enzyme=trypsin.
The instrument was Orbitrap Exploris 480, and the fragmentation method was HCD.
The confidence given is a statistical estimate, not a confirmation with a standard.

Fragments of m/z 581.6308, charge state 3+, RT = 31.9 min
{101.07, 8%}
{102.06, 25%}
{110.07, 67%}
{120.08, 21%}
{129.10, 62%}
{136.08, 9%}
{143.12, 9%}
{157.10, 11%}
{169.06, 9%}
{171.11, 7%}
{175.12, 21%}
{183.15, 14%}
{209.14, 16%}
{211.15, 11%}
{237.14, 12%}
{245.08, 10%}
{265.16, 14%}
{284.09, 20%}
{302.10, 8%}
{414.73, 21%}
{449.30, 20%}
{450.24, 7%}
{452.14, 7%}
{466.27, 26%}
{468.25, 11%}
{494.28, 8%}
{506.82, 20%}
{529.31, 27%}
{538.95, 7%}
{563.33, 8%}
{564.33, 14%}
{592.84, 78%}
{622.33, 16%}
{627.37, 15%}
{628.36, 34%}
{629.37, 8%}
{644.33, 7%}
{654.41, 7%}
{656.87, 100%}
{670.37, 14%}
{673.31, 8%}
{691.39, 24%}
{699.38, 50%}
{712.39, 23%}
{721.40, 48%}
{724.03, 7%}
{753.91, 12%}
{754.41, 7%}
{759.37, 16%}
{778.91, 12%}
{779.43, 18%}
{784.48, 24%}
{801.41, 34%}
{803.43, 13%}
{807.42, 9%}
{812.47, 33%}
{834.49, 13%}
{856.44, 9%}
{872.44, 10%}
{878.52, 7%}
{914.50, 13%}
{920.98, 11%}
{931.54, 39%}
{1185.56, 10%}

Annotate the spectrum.
imm. Q (101.07), a1 (102.06), b2-H2O (169.06), y1 (175.12), b3-H2O (284.09), b3 (302.10), y7^2+ (449.30), y8^2+ (506.82), y9^2+ (564.33), y10^2+ (592.84), y11^2+ (628.36), y5-NH3 (654.41), y12^2+ (656.87), y13-H2O^2+ (712.39), y13^2+ (721.40), y14^2+ (778.91), y15^2+ (807.42)

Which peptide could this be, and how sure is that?
EGDEGAGDDLLQLVRR (high, 99%)

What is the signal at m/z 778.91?
The ion y14^2+ accounts for m/z 778.91: the last 14 residues (DEGAGDDLLQLVRR), charge 2+.

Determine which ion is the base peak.
mz=656.87; ion=y12^2+; description=the last 12 residues (GAGDDLLQLVRR), charge 2+

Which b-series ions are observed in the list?
b3.